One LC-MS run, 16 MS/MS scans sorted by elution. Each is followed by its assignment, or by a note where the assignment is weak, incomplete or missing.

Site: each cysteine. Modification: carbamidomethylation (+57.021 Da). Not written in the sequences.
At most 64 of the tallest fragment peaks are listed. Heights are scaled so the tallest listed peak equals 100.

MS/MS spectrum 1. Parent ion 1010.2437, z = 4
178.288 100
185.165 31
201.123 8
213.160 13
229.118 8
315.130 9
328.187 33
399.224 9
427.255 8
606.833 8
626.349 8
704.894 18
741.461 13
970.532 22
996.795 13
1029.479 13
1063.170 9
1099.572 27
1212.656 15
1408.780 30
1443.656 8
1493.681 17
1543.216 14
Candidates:
- LVDVAQDLVVTEDDCGTHEGIMMTPVIEGGDVKEPLR, 0.90
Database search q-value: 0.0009 | Protein: DNA-directed RNA polymerase subunit beta' (rpoC, P0A8T8) | Order taken from the database: L1-V2, A5-Q6, D7-V9, T11-T24, P25-V26, G29-D31, V32-R37
Fragment matches: {"741.461": "y6+", "970.532": "y9+", "1099.572": "y10+", "1212.656": "y11+", "606.833": "y11++", "1408.780": "y13+", "704.894": "y13++", "1493.681": "y27++", "1543.216": "y28++", "213.160": "b2+", "328.187": "b3+", "427.255": "b4+", "626.349": "b6+", "185.165": "a2+", "201.123": "internal VT", "229.118": "internal DL", "315.130": "internal AQD", "399.224": "internal VIEG"}

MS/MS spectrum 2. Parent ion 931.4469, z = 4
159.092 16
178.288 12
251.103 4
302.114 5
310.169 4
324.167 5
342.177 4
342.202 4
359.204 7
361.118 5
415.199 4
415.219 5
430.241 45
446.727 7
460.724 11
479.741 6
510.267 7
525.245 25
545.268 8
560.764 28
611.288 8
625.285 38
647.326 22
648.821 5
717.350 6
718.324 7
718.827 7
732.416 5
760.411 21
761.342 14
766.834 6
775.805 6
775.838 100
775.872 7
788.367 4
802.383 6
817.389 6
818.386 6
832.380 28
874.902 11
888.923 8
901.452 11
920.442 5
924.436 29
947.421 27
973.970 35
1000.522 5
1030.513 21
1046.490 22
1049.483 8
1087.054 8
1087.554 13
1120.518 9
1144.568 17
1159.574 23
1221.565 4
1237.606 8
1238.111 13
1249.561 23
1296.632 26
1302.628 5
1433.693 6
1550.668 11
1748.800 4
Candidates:
- [-17.0265]-QRLEHLCEAEWDLLVVDEAHHLVWSEDAPSR, 0.99
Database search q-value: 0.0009 | Protein: RNA polymerase-associated protein RapA (rapA, P60241) | Order taken from the database: Q1-E4, E18-A19, S25-E26, P29-R31
Fragment matches: {"359.204": "y3+", "430.241": "y4+", "545.268": "y5+", "761.342": "y7+", "947.421": "y8+", "1046.490": "y9+", "1159.574": "y10+", "1296.632": "y11+", "648.821": "y11++", "1433.693": "y12+", "717.350": "y12++", "817.389": "y14++", "1748.800": "y15+", "874.902": "y15++", "924.436": "y16++", "973.970": "y17++", "1030.513": "y18++", "1087.054": "y19++", "1144.568": "y20++", "1237.606": "y21++", "510.267": "b4+", "647.326": "b5+", "324.167": "b5++", "760.411": "b6+", "920.442": "b7+", "460.724": "b7++", "1049.483": "b8+", "525.245": "b8++", "1120.518": "b9+", "560.764": "b9++", "1249.561": "b10+", "625.285": "b10++", "718.324": "b11++", "1550.668": "b12+", "775.838": "b12++", "832.380": "b13++", "888.923": "b14++", "342.177": "y3-NH3+", "766.834": "b12-H2O++", "732.416": "a6+", "1221.565": "a10+", "302.114": "internal WD", "342.202": "internal DLL", "361.118": "internal CEA", "415.199": "internal WDL", "159.092": "imm W", "718.827": "b11++ isotope", "1087.554": "y19++ isotope", "1238.111": "y21++ isotope"}

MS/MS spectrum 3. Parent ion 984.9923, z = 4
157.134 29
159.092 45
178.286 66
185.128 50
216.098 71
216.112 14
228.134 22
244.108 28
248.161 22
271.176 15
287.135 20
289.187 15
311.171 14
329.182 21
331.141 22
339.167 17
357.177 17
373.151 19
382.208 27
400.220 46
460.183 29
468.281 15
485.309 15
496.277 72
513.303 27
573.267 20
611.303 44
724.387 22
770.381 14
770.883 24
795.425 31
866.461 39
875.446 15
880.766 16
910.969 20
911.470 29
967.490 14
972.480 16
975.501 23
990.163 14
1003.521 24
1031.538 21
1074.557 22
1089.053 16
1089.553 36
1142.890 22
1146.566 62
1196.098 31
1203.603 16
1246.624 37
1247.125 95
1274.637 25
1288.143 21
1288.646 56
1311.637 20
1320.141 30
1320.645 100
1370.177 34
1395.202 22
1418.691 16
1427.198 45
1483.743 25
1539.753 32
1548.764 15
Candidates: unassigned

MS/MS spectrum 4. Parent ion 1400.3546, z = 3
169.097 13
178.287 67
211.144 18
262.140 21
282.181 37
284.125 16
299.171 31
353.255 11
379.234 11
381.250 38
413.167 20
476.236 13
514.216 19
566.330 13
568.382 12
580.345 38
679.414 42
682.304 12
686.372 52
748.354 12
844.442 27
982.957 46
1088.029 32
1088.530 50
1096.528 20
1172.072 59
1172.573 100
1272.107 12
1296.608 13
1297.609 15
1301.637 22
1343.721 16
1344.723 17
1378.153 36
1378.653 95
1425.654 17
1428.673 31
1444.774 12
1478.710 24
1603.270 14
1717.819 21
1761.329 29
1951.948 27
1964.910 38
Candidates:
- IGQPLAVSTETFVTPDAEPAPLPAEEIEAEHDASPLVDDK, 0.90
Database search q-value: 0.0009 | Protein: Phosphatidylserine decarboxylase proenzyme (psd, P0A8K3) | Order taken from the database: I1-Q3, P4-A6, S8-V13, P15-D16, A17-E18, P19-A20, P21-L22, P23-I27, A29-E30, H31-D32, A33-S34, P35-L36, V37-D38, D39-K40
Fragment matches: {"262.140": "y2+", "476.236": "y4+", "686.372": "y6+", "844.442": "y8+", "1096.528": "y10+", "1296.608": "y12+", "1425.654": "y13+", "1964.910": "y18+", "982.957": "y18++", "1088.029": "y20++", "1172.072": "y22++", "1272.107": "y24++", "1378.153": "y26++", "1428.673": "y27++", "299.171": "b3+", "580.345": "b6+", "679.414": "b7+", "1343.721": "b13+", "1444.774": "b14+", "169.097": "internal PA", "211.144": "internal PL", "282.181": "internal PLA", "284.125": "internal PDA", "379.234": "internal PAPL", "381.250": "internal PLAV", "413.167": "internal PDAE", "1088.530": "y20++ isotope", "1172.573": "y22++ isotope", "1297.609": "y12+ isotope", "1344.723": "b13+ isotope", "1378.653": "y26++ isotope"}

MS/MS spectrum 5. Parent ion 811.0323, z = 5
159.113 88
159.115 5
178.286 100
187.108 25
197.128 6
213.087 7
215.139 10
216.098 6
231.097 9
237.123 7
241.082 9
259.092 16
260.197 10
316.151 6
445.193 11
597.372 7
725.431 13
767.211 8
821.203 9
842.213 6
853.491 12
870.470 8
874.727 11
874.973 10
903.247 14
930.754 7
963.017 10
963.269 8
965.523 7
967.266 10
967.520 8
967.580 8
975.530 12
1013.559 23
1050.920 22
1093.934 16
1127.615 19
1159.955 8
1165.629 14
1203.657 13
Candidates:
- SVEELNTELLNLLREQFNLRMQAASGQLQQSHLLK, 0.60
Fragment matches: {"260.197": "y2+", "597.372": "y5+", "725.431": "y6+", "853.491": "y7+", "187.108": "b2+", "316.151": "b3+", "445.193": "b4+", "159.113": "a2+", "216.098": "internal ASG"}

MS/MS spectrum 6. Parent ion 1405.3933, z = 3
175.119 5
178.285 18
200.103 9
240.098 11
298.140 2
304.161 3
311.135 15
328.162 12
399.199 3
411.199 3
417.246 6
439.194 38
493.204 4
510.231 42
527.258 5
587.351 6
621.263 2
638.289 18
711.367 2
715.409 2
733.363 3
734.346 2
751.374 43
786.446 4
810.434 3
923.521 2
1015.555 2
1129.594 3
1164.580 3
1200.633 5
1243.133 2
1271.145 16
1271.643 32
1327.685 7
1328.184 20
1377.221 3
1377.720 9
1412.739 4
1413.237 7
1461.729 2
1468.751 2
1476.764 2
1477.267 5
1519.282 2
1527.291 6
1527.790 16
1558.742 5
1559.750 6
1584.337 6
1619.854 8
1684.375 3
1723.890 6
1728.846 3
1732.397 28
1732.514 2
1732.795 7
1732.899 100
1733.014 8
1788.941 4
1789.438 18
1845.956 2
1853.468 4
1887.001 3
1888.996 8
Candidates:
- [-17.0265]-QQAQAQLPEAITQAVIGRPINFQGLGGDEANTQAQGILER, 0.99
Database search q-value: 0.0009 | Protein: Uncharacterized chaperone protein YegD (yegD, P36928) | Order taken from the database: Q1-Q2, P8-I11, G17-R18, P19-Q23, G24-L25, G26-E29, T32-Q33, G36-I37
Fragment matches: {"175.119": "y1+", "304.161": "y2+", "417.246": "y3+", "587.351": "y5+", "715.409": "y6+", "786.446": "y7+", "1015.555": "y9+", "1129.594": "y10+", "1200.633": "y11+", "1558.742": "y15+", "1728.846": "y17+", "1164.580": "y22++", "1271.145": "y24++", "1327.685": "y25++", "1377.221": "y26++", "1412.739": "y27++", "1476.764": "y28++", "1527.291": "y29++", "1732.397": "y33++", "1788.941": "y34++", "240.098": "b2+", "311.135": "b3+", "439.194": "b4+", "510.231": "b5+", "638.289": "b6+", "751.374": "b7+", "1461.729": "b14+", "1887.001": "b18+", "1723.890": "y33-NH3++", "493.204": "b5-NH3+", "621.263": "b6-NH3+", "733.363": "b7-H2O+", "734.346": "b7-NH3+", "411.199": "a4+", "200.103": "internal QA", "298.140": "internal PEA", "328.162": "internal QAQ", "399.199": "internal QAQA", "1271.643": "y24++ isotope", "1328.184": "y25++ isotope", "1377.720": "y26++ isotope", "1413.237": "y27++ isotope", "1477.267": "y28++ isotope", "1527.790": "y29++ isotope", "1559.750": "y15+ isotope", "1732.899": "y33++ isotope", "1789.438": "y34++ isotope"}

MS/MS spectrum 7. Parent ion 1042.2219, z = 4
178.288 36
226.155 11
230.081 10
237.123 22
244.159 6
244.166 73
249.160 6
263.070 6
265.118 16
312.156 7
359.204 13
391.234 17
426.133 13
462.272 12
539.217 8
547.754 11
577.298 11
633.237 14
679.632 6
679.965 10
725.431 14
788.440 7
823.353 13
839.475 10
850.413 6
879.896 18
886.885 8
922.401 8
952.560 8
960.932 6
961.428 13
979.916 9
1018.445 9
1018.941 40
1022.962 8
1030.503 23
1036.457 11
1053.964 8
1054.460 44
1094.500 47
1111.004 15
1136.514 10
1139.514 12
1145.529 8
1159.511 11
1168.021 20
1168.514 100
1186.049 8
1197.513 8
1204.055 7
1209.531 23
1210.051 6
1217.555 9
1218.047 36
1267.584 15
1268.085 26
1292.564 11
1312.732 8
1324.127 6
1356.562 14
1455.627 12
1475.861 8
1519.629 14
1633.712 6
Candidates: no peptide assigned

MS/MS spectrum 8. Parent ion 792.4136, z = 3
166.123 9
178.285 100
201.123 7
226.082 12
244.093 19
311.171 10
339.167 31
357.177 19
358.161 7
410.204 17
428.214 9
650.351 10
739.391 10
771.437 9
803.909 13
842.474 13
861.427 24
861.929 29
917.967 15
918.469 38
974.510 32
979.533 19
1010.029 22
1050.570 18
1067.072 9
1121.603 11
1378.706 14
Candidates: unknown

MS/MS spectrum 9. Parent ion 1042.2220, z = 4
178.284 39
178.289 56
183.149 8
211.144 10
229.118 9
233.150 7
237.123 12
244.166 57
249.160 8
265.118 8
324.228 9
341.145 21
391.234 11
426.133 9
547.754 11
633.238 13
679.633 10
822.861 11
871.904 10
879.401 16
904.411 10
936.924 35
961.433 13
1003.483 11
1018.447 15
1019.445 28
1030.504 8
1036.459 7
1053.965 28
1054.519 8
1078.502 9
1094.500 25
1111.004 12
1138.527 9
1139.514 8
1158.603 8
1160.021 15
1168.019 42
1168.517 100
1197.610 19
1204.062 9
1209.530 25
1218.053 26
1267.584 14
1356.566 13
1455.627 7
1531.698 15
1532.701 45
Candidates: not identified

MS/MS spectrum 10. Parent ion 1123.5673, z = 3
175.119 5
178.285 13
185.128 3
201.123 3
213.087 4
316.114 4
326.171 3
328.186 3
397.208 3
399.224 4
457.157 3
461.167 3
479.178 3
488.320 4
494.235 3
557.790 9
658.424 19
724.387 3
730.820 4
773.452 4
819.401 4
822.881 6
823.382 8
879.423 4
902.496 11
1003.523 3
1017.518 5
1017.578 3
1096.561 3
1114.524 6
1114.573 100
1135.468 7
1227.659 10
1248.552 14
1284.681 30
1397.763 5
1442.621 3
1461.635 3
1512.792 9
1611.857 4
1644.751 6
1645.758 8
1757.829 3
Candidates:
- EADYYLNEHIPDIAIVDLGLPDEDGLSLIR, 0.99
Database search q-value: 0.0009 | Protein: Transcriptional regulatory protein PhoP (phoP, P23836) | Order taken from the database: E1-D3, Y5-H9, P11-D12, I13-A14, G25-L26, S27-I29
Fragment matches: {"175.119": "y1+", "488.320": "y4+", "658.424": "y6+", "773.452": "y7+", "902.496": "y8+", "1017.518": "y9+", "1114.573": "y10+", "557.790": "y10++", "1227.659": "y11+", "1284.681": "y12+", "1397.763": "y13+", "1512.792": "y14+", "1611.857": "y15+", "316.114": "b3+", "479.178": "b4+", "1135.468": "b9+", "1248.552": "b10+", "730.820": "b12++", "1644.751": "b14+", "822.881": "b14++", "1757.829": "b15+", "879.423": "b15++", "1096.561": "y10-H2O+", "461.167": "b4-H2O+", "1442.621": "b12-H2O+", "185.128": "internal IA", "201.123": "internal LS", "213.087": "internal PD", "326.171": "internal IPD", "328.186": "internal IVD", "397.208": "internal PDIA", "399.224": "internal AIVD", "457.157": "internal PDED", "494.235": "internal LNEH", "823.382": "b14++ isotope", "1645.758": "b14+ isotope"}

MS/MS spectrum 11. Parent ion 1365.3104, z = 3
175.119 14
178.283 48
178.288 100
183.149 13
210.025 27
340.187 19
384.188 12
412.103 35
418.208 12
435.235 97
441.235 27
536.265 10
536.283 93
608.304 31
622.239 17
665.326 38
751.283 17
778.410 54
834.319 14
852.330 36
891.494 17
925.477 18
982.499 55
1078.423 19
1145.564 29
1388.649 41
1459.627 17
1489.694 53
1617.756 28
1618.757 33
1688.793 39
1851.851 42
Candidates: none found

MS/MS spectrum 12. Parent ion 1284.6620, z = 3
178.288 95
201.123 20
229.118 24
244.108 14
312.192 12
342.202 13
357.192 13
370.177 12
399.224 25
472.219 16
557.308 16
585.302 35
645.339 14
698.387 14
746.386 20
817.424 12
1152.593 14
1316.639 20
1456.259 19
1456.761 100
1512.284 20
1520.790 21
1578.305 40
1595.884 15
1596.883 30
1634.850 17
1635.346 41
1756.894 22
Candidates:
- DLIGWIDQPSVELSNALMHHPDINLILATGGPGMVK, 0.90
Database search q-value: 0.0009 | Protein: Bifunctional aldehyde-alcohol dehydrogenase AdhE (adhE, P0A9Q8) | Order taken from the database: D1-L2, D7-Q8, P9-H20, P21-L27, G30-K36
Fragment matches: {"645.339": "y7+", "746.386": "y8+", "817.424": "y9+", "1595.884": "y16+", "1456.259": "y28++", "229.118": "b2+", "342.202": "b3+", "399.224": "b4+", "585.302": "b5+", "698.387": "b6+", "201.123": "a2+", "557.308": "a5+", "357.192": "internal IGW", "472.219": "internal GWID"}

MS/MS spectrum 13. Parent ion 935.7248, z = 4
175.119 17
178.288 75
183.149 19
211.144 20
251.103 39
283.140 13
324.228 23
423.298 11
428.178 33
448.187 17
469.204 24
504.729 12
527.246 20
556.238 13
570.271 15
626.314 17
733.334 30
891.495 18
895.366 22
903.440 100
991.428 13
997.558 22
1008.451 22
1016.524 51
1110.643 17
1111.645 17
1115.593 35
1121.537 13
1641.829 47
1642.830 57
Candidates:
- ALM[+15.9949]M[+15.9949]STNNILSPANGEPIIVPSQDVVLGLYYMTR, 0.90
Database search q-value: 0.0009 | Protein: DNA-directed RNA polymerase subunit beta' (rpoC, P0A8T8) | Order taken from the database: A1-N8, S11-V20, P21-V25, G28-L29, Y31-T33
Fragment matches: {"175.119": "y1+", "570.271": "y4+", "733.334": "y5+", "903.440": "y7+", "1016.524": "y8+", "1115.593": "y9+", "1641.829": "y14+", "895.366": "b8+", "1008.451": "b9+", "1121.537": "b10+", "991.428": "b9-NH3+", "183.149": "internal PI-CO", "211.144": "internal PI", "283.140": "internal PAN", "324.228": "internal PII", "423.298": "internal PIIV", "428.178": "internal PSQD", "469.204": "internal PANGE", "527.246": "internal PSQDV", "626.314": "internal PSQDVV", "1642.830": "y14+ isotope"}

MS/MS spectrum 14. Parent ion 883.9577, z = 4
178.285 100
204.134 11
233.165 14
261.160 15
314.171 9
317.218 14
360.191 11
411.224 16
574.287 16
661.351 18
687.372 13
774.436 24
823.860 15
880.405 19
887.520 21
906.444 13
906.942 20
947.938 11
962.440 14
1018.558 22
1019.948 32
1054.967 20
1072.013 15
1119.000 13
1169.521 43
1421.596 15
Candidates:
- FIPVDVYIPGCPPRPEAYMQALMLLQESIGK, 0.60
Fragment matches: {"204.134": "y2+", "317.218": "y3+", "661.351": "y6+", "774.436": "y7+", "887.520": "y8+", "1018.558": "y9+", "261.160": "b2+", "233.165": "a2+", "314.171": "internal VDV", "411.224": "internal PVDV", "574.287": "internal PVDVY", "687.372": "internal PVDVYI"}

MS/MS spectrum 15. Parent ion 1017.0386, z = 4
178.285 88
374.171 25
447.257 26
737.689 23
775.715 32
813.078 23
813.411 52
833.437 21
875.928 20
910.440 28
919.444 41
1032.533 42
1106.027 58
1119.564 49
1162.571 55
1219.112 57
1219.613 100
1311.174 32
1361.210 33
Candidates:
- LRENNPHPTTELNFSSPFELLIAVLLSAQATDVSVNK, 0.90
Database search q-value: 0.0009 | Protein: Endonuclease III (nth, P0AB83) | Order taken from the database: L1-S15, P17-E19, I22-A23, V24-L26, A28-Q29, A30-V33, S34-K37
Fragment matches: {"447.257": "y4+", "833.437": "y8+", "1032.533": "y10+", "1119.564": "y11+", "875.928": "b15++", "919.444": "b16++", "1106.027": "b19++", "737.689": "b19+++", "1162.571": "b20++", "1219.112": "b21++", "813.078": "b21+++", "1311.174": "b23++", "910.440": "b16-H2O++", "374.171": "internal PFE", "813.411": "b21+++ isotope", "1219.613": "b21++ isotope"}

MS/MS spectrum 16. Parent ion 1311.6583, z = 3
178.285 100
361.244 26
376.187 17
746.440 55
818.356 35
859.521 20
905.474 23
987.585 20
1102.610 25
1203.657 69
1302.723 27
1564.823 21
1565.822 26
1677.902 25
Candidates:
- FDLLTAYVDELSAPYLEDAEIDFVTDQLGSQLTLK, 0.90
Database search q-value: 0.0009 | Protein: Fe/S biogenesis protein NfuA (nfuA, P63022) | Order taken from the database: F1-L3, L4-E20, D22-F23, G29-L32, T33-K35
Fragment matches: {"361.244": "y3+", "746.440": "y7+", "859.521": "y8+", "987.585": "y9+", "1102.610": "y10+", "1203.657": "y11+", "1302.723": "y12+", "1564.823": "y14+", "1677.902": "y15+", "376.187": "b3+", "905.474": "b8-H2O+", "1565.822": "y14+ isotope"}

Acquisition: The sample was taken from Escherichia coli. Sample conditions: run type: fraction series; strain: K12; material: affinity pull-down eluate from cell lysate; genotype: SPA-tagged yacL; treatment: anti-FLAG pull-down, bait YacL; extract: sulfo-SDA crosslinked tryptic peptides, peptide size exclusion fraction; fraction: SEC fraction 05. The protease here was trypsin. Source instrument: Orbitrap Fusion Lumos.